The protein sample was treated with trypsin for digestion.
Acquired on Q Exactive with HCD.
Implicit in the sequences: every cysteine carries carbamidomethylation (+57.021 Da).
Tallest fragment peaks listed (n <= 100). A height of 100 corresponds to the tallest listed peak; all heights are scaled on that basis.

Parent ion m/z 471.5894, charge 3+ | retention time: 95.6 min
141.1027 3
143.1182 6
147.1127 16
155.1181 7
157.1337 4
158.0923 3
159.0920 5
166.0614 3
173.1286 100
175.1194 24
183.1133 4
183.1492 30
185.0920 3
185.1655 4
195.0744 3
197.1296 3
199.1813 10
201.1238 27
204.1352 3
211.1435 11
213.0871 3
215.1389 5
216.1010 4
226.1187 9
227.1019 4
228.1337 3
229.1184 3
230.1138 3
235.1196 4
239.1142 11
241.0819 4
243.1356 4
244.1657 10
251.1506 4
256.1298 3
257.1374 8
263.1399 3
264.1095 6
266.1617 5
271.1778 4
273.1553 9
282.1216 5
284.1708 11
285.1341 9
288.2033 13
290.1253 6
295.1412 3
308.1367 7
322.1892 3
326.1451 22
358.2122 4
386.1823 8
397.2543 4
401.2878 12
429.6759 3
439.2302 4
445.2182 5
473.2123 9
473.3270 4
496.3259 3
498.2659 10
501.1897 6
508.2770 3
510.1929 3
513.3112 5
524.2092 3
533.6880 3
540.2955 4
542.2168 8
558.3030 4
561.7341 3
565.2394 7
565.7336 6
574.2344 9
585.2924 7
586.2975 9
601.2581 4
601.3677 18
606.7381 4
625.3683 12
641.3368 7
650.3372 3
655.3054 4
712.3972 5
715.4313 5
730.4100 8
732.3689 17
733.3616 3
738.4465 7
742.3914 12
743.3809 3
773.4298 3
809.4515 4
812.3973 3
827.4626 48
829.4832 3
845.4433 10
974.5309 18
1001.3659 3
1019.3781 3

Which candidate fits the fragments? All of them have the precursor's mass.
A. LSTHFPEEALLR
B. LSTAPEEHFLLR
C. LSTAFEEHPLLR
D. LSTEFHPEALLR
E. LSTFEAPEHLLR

The answer is A.

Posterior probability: 99%
Matched peaks: y1-NH3 (158.0923), a2 (173.1286), y1 (175.1194), b2-H2O (183.1133), b2 (201.1238), y2-NH3 (271.1778), y2 (288.2033), internal STH-H2O (308.1367), internal STH (326.1451), internal THF (386.1823), y3 (401.2878), b4 (439.2302), internal STHF (473.2123), a5 (558.3030), b5 (586.2975), y5 (601.3677), y11-H2O^2 (641.3368), y11^2 (650.3372), y6-H2O (712.3972), y6 (730.4100), y7-H2O (809.4515), b7 (812.3973), y7 (827.4626), y8 (974.5309)